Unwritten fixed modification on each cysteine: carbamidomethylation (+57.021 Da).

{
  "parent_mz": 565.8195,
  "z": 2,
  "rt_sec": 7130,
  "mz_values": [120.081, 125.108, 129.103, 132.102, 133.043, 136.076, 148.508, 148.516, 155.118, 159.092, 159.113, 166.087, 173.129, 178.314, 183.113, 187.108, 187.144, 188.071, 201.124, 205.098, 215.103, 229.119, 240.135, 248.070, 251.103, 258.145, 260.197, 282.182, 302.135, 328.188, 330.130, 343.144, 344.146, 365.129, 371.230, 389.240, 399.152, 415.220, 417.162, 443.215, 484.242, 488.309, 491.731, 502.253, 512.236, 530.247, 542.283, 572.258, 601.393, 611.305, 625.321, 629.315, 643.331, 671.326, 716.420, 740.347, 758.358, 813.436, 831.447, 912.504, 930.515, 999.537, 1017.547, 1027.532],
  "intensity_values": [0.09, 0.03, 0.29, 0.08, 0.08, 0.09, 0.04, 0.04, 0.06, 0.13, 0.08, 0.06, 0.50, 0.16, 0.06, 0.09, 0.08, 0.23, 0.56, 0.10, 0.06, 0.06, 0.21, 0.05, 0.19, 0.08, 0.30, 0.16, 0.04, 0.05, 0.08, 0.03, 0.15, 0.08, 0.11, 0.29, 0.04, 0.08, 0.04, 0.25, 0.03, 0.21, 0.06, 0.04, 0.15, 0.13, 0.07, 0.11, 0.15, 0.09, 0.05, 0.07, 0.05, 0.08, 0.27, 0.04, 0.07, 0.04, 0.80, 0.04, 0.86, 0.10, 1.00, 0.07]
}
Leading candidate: LSVDDLVEKL
Chance of being right: 0.99
Could also be: -
Precursor mass error: +1.2 ppm
Backbone bonds with an ion: 9 of 9
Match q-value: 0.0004
From protein: N-acetylglucosamine-6-sulfatase (GNS, P15586)
Measured neutral mass: 1129.624 Da
Fragment assignments:
  132.10 y1 +L
  260.20 y2 +K
  389.24 y3 +E
  488.31 y4 +V
  601.39 y5 +L
  716.42 y6 +D
  831.45 y7 +D
  930.52 y8 +V
  1017.55 y9 +S
  201.12 b2 +LS
  415.22 b4 +VD
  530.25 b5 +D
  643.33 b6 +L
  999.54 b9 +VEK
  371.23 y3-18
  813.44 y7-18
  912.50 y8-18
  183.11 b2-18
  282.18 b3-18
  512.24 b5-18
  625.32 b6-18
  173.13 a2
  502.25 a5
  159.11 int. SV-28
  187.11 int. SV
  215.10 int. VD
  229.12 int. DL
  240.14 int. EK-18
  258.15 int. EK
  302.14 int. SVD
  328.19 int. DLV
  330.13 int. VDD
  344.15 int. DDL
  417.16 int. SVDD
  443.22 int. VDDL

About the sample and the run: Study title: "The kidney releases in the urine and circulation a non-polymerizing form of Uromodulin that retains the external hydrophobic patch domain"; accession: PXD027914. The sample comes from Homo sapiens. Sample details: method: Orbitrap Fusion Lumos, chymotrypsin digest, EThcD. Protease for the digest: chymotrypsin. Spectra were acquired by HCD fragmentation.